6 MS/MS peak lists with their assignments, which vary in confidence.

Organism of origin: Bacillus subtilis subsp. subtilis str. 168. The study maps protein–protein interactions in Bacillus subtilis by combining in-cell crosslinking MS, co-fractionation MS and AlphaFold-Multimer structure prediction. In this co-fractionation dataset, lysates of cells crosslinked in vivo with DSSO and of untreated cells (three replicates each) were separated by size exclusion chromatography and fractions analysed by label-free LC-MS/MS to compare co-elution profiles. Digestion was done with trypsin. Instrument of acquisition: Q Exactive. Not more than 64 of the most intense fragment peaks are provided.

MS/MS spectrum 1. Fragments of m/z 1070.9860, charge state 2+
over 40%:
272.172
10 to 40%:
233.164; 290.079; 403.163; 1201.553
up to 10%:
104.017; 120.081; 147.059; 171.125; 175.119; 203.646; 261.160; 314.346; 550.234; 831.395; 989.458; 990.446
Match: FIC[+71.0371]DIYNPDGTPFE[+14.0157]GDPR
ID confidence: 25%
Other candidates: FIC[+71.0371]DIYNPDGTPFEGD[+14.0157]PR (10%)
Measured neutral mass: 2139.957 Da
Marked peaks for the leading candidate: 272.172 -> y2 | 1201.553 -> y11 | 403.163 -> internal-IC[+71.0371]D | 290.079 -> internal-C[+71.0371]D | 233.164 -> a2 | 831.395 -> y7 | 550.234 -> b4 | 989.458 -> y9 | 261.160 -> b2 | 175.119 -> y1 | 120.081 -> immonium F

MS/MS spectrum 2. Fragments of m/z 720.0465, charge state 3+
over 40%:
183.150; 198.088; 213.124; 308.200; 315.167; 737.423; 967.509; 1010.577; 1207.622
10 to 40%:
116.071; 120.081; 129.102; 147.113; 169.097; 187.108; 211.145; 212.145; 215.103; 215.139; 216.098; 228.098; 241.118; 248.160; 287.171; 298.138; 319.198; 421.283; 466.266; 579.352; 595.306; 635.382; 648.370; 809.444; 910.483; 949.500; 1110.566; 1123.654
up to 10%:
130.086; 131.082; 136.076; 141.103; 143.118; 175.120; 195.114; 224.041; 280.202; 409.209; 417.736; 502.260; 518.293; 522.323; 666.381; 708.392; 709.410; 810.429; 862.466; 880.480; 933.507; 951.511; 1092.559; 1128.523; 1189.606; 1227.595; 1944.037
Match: VDPPILTGSAPE[Methyl]GTTELFATK
ID confidence: 90%
Theoretical neutral mass: 2157.1205 Da
Protein's organism: Bacillus subtilis
Measured neutral mass: 2157.118 Da
Marked peaks: 1207.622 -> y11 | 967.509 -> y9 | 213.124 -> internal-PE[Methyl]-CO | 308.200 -> internal-PPI | 183.150 -> internal-PI-CO | 198.088 -> internal-GSA-H2O | 211.145 -> internal-PI | 1110.566 -> y10 | 241.118 -> internal-PE[Methyl] | 579.352 -> y5 | 421.283 -> internal-PPIL | 215.103 -> b2 | 319.198 -> y3 | 466.266 -> y4 | 216.098 -> internal-GSA | 248.160 -> y2 | 187.108 -> a2 | 169.097 -> internal-AP | 147.113 -> y1 | 809.444 -> y7 | 949.500 -> y9-H2O | 298.138 -> internal-PE[Methyl]G | 120.081 -> immonium F | 910.483 -> y8 | 215.139 -> internal-LT | 595.306 -> y11-H2O^2+ | 635.382 -> b6 | 116.071 -> y2-NH3^2+ | 129.102 -> y1-H2O | 708.392 -> y6 | 130.086 -> y1-NH3 | 951.511 -> b10 | 1092.559 -> y10-H2O | 933.507 -> b10-H2O | 409.209 -> b4 | 1189.606 -> y11-H2O | 862.466 -> b9-H2O | 880.480 -> b9 | 1944.037 -> y19 | 195.114 -> internal-PP | 141.103 -> internal-AP-CO

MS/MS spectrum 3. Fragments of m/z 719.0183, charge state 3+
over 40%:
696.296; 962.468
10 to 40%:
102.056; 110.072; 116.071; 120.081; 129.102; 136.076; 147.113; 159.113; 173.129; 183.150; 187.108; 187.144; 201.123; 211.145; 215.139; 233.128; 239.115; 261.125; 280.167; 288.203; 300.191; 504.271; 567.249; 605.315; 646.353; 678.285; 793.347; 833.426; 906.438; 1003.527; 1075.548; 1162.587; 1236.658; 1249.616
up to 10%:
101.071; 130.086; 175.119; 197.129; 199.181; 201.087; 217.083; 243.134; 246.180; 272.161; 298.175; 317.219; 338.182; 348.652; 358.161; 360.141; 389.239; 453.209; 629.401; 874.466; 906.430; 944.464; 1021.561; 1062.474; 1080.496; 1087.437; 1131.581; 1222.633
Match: HTVDNEPLSSLEDLTDE[Methyl]VK
ID confidence: 85%
Theoretical neutral mass: 2154.0328 Da
Protein's organism: Bacillus subtilis
Measured neutral mass: 2154.033 Da
Marked peaks: 696.296 -> b6 | 962.468 -> y8 | 173.129 -> internal-TV-CO | 833.426 -> y7 | 187.144 -> internal-LT-CO | 793.347 -> b7 | 1249.616 -> y11 | 605.315 -> y5 | 183.150 -> internal-PL-CO | 147.113 -> y1 | 504.271 -> y4 | 1162.587 -> y10 | 201.123 -> internal-TV | 678.285 -> b6-H2O | 110.072 -> immonium H | 280.167 -> internal-PLS-H2O | 1075.548 -> y9 | 215.139 -> internal-LT | 102.056 -> immonium E | 129.102 -> y1-H2O | 239.115 -> b2 | 211.145 -> internal-PL | 567.249 -> b5 | 298.175 -> internal-PLS | 1062.474 -> b10-H2O | 389.239 -> y3 | 453.209 -> b4 | 130.086 -> y1-NH3 | 246.180 -> y2 | 1080.496 -> b10 | 217.083 -> internal-TD | 944.464 -> y8-H2O | 906.430 -> b8 | 348.652 -> b6^2+ | 243.134 -> internal-LE | 358.161 -> internal-LED | 338.182 -> b3 | 197.129 -> internal-LT-H2O | 360.141 -> internal-TDE[Methyl]

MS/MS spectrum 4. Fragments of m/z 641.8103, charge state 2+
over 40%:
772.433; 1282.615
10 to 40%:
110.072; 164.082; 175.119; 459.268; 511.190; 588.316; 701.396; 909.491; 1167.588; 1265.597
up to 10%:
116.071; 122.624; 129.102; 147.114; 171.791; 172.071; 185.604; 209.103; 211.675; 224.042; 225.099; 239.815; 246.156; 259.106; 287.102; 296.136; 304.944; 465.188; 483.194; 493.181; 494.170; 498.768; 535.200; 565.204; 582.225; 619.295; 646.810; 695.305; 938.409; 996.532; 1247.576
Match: N[Deamidated]GNSHAIENVAR
ID confidence: 75%
Other candidates: NGN[Deamidated]SHAIENVAR (20%)
Protein's organism: Bacillus subtilis
Measured neutral mass: 1281.606 Da
Marked peaks for the leading candidate: 1282.615 -> precursor | 772.433 -> y7 | 909.491 -> y8 | 701.396 -> y6 | 110.072 -> immonium H | 175.119 -> y1 | 1167.588 -> y11 | 588.316 -> y5 | 459.268 -> y4 | 511.190 -> b5 | 582.225 -> b6 | 225.099 -> internal-SH | 483.194 -> a5 | 209.103 -> internal-HA | 498.768 -> y9^2+ | 494.170 -> b5-NH3 | 287.102 -> b3 | 493.181 -> b5-H2O | 996.532 -> y9 | 695.305 -> b7 | 938.409 -> b9 | 296.136 -> internal-SHA | 246.156 -> y2 | 172.071 -> internal-GN | 565.204 -> b6-NH3 | 259.106 -> a3

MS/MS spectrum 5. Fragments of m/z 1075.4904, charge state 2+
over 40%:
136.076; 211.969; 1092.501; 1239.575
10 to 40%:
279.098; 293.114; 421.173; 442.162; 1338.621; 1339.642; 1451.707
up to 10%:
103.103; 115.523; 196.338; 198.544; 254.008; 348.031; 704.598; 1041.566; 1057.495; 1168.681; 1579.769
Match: unassigned
Measured neutral mass: 2148.966 Da

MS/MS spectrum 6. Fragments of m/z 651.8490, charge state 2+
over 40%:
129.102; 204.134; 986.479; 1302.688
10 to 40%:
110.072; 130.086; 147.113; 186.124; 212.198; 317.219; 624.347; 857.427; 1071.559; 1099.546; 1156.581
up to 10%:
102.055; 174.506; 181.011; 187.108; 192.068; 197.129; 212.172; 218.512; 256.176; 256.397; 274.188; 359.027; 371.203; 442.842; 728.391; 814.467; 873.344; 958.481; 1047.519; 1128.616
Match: VRDLTE[Methyl]EELGK
ID confidence: 80%
Other candidates: VRDLTEE[Methyl]ELGK (5%)
Protein's organism: Bacillus subtilis
Measured neutral mass: 1301.683 Da
Marked peaks for the leading candidate: 1302.688 -> precursor | 986.479 -> b8 | 204.134 -> y2 | 129.102 -> y1-H2O | 147.113 -> y1 | 317.219 -> y3 | 186.124 -> y2-H2O | 857.427 -> b7 | 130.086 -> y1-NH3 | 1156.581 -> b10 | 187.108 -> y2-NH3 | 102.055 -> immonium E | 958.481 -> a8 | 256.176 -> b2 | 371.203 -> b3 | 1047.519 -> y9 | 728.391 -> b6